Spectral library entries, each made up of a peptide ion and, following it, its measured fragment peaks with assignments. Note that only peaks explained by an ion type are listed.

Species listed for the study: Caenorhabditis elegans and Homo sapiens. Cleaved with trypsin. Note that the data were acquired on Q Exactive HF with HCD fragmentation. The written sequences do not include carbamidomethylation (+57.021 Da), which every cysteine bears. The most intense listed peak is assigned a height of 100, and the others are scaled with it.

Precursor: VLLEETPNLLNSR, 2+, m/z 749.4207
175.119 / 18 (y1), 185.165 / 72 (a2),
199.181 / 13 (int LL-CO), 200.139 / 7 (int NL-CO),
212.104 / 5 (int PN), 213.160 / 96 (b2),
215.139 / 25 (int LE-CO), 227.175 / 13 (int LL),
228.135 / 7 (int NL), 243.134 / 36 (int LE),
259.092 / 8 (int EE), 325.185 / 7 (int PNL),
326.244 / 14 (b3), 356.220 / 6 (int LLE),
372.176 / 12 (int LEE), 407.234 / 8 (y7++),
489.282 / 13 (y4), 813.460 / 100 (y7),
914.508 / 44 (y8), 1043.551 / 47 (y9),
1154.589 / 8 (y10-H2O), 1155.576 / 5 (y10-NH3),
1172.592 / 48 (y10), 1285.677 / 33 (y11)
Posterior probability: 99%

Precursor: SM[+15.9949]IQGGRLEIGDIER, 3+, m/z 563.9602
158.092 / 3 (y1-NH3), 171.076 / 21 (b2-CH4SO),
175.119 / 24 (y1), 235.075 / 46 (b2),
242.151 / 4 (int IQ), 243.134 / 2 (int LE),
284.161 / 3 (b3-CH4SO), 286.141 / 3 (int IGD),
287.136 / 3 (y2-NH3), 304.163 / 2 (y2),
348.159 / 4 (b3), 417.246 / 26 (y3),
542.623 / 9 (prec-CH4SO+++), 579.313 / 6 (y10++),
589.295 / 12 (y5), 607.829 / 38 (y11++),
662.851 / 9 (y12-H2O++), 663.348 / 18 (y12-NH3++),
671.858 / 52 (y12++), 702.379 / 9 (y6),
719.892 / 2 (y13-NH3++), 728.401 / 100 (y13++),
831.423 / 4 (y7), 944.501 / 5 (y8),
1197.617 / 4 (y11-NH3)
Posterior probability: 99%

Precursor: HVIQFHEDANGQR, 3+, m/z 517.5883
110.072 / 100 (immonium H), 112.087 / 6 (immonium R-NH3),
120.081 / 14 (immonium F), 158.092 / 9 (y1-NH3),
175.119 / 30 (y1), 209.140 / 34 (a2),
237.136 / 17 (b2), 242.150 / 11 (int IQ),
463.709 / 11 (y8++), 478.275 / 5 (b4),
545.282 / 16 (y5), 625.345 / 7 (b5),
657.814 / 6 (y11++), 660.305 / 13 (y6),
789.350 / 19 (y7), 926.409 / 12 (y8),
1073.465 / 8 (y9)
Posterior probability: 99%

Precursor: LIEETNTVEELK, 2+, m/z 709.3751
102.056 / 12 (immonium E), 129.103 / 35 (y1-H2O),
130.086 / 17 (y1-NH3), 147.113 / 33 (y1),
199.181 / 100 (a2), 227.176 / 31 (b2),
260.197 / 10 (y2), 356.222 / 6 (b3),
371.231 / 5 (y3-H2O), 389.238 / 6 (y3),
518.287 / 13 (y4), 617.352 / 6 (y5),
718.395 / 6 (y6), 933.487 / 13 (y8),
1062.545 / 19 (y9), 1173.559 / 6 (y10-H2O),
1191.571 / 31 (y10)
Posterior probability: 99%

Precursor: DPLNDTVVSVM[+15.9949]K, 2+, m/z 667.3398
129.102 / 82 (y1-H2O), 130.087 / 59 (y1-NH3),
147.113 / 100 (y1), 185.092 / 85 (a2),
213.087 / 81 (b2), 230.149 / 20 (y2-CH4SO),
294.148 / 41 (y2), 308.161 / 18 (b3-H2O),
326.171 / 29 (b3), 416.252 / 24 (y4-CH4SO),
480.250 / 44 (y4), 579.317 / 33 (y5),
944.504 / 20 (y9-CH4SO), 1008.495 / 27 (y9)
Posterior probability: 99%

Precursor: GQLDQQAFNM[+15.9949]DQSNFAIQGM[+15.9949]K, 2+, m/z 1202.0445
169.061 / 25 (b2-NH3), 186.089 / 85 (b2),
230.149 / 14 (y2-CH4SO), 244.094 / 19 (int DQ),
257.125 / 30 (int QQ), 287.171 / 40 (y3-CH4SO),
294.148 / 30 (y2), 299.170 / 29 (b3),
351.170 / 100 (y3), 357.177 / 28 (int QLD),
372.151 / 23 (int DQQ), 396.193 / 16 (b4-H2O),
414.197 / 28 (b4), 415.232 / 28 (y4-CH4SO),
443.186 / 22 (int DQQA), 461.216 / 34 (y4-H2O),
462.205 / 50 (y4-NH3), 479.229 / 80 (y4),
485.234 / 24 (int QLDQ), 528.318 / 25 (y5-CH4SO),
592.315 / 50 (y5), 599.350 / 46 (y6-CH4SO),
663.349 / 33 (y6), 670.312 / 14 (b6),
724.339 / 13 (b7-NH3), 810.429 / 18 (y7),
947.489 / 16 (y9-CH4SO), 993.464 / 16 (y9-H2O),
1011.491 / 28 (y9), 1122.505 / 15 (y10-NH3),
1254.561 / 19 (y11), 1451.655 / 34 (y13-CH4SO),
1515.664 / 29 (y13), 1733.729 / 36 (y15)
Posterior probability: 99%